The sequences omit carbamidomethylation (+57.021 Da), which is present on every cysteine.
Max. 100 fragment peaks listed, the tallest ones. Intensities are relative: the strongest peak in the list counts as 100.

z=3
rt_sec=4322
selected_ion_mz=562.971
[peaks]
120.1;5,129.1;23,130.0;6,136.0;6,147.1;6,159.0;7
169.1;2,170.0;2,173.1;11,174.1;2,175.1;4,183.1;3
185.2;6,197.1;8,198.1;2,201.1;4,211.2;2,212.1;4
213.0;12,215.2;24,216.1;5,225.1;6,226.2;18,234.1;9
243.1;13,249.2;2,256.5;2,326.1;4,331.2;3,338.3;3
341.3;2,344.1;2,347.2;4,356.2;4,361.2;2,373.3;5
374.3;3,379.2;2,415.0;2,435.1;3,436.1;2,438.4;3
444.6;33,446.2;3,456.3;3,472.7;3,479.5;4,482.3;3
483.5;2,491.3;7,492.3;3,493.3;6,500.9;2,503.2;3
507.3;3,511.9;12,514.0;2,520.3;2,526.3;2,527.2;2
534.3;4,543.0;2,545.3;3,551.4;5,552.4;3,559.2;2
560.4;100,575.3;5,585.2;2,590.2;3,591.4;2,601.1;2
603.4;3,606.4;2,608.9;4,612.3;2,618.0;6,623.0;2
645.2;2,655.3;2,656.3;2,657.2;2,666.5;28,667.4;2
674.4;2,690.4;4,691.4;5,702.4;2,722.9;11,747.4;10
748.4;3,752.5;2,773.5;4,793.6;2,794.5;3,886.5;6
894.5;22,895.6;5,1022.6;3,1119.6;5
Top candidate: EILPDPKFGDEVLSK (prob. 99%)
Formula: C77H123N17O25
Explained intensity: 56%
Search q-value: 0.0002
What each peak is:
  120.1 F immonium
  129.1 y1-H2O
  147.1 y1
  215.2 a2
  234.1 y2
  243.1 b2
  347.2 y3
  356.2 b3
  444.6 y12+++
  446.2 y4
  511.9 y9++
  560.4 y10++
  575.3 y5
  618.0 y11++
  666.5 y12++
  690.4 y6
  722.9 y13++
  747.4 y7
  748.4 y7 isotope
  793.6 b7
  894.5 y8
  895.6 y8 isotope
  1022.6 y9
  1119.6 y10

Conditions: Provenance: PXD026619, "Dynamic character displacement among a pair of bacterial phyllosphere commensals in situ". The study's record names Rhizobium sp. Leaf68 and Sphingomonas sp. Leaf257. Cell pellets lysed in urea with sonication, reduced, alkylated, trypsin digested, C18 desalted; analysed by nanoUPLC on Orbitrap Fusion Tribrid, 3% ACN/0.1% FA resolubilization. Enzyme: trypsin. Which instrument and fragmentation? Orbitrap Fusion and HCD. Fragment m/z values are accurate only to about 0.5.